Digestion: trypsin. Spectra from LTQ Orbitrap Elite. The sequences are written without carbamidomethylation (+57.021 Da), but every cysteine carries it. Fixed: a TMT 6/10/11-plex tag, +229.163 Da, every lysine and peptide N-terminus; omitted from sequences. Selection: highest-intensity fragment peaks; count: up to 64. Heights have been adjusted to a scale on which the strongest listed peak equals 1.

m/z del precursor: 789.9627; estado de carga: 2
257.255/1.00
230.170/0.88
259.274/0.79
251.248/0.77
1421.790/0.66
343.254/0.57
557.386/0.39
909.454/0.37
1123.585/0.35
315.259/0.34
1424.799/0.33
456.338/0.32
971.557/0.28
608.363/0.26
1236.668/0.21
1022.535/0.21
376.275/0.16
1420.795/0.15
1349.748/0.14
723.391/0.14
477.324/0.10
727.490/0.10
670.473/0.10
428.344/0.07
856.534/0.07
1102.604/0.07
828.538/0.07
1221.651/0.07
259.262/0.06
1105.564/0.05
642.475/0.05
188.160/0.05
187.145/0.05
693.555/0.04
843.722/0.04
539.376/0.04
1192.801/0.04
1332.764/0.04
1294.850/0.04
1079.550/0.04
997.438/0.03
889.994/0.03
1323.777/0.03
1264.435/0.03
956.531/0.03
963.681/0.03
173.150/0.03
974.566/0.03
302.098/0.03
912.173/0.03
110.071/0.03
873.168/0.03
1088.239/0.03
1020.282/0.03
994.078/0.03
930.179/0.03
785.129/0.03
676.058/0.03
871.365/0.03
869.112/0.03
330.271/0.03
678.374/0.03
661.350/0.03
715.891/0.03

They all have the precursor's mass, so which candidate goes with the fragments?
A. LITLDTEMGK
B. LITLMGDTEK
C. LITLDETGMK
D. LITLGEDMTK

LITLGEDMTK (D). Ion matches (b and y): 9 for A, 9 for B, 9 for C and 16 for D.

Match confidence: 99%
Annotation: 376.275 y1 +K, 477.324 y2 +T, 608.363 y3 +M, 723.391 y4 +D, 909.454 y6 +GE, 1022.535 y7 +L, 1123.585 y8 +T, 1236.668 y9 +I, 343.254 b1 +L, 456.338 b2 +I, 557.386 b3 +T, 670.473 b4 +L, 727.490 b5 +G, 856.534 b6 +E, 971.557 b7 +D, 1102.604 b8 +M, 539.376 b3-H2O, 315.259 a1, 428.344 a2, 642.475 a4, 828.538 a6, 302.098 int. GED, 230.170 cleaved tag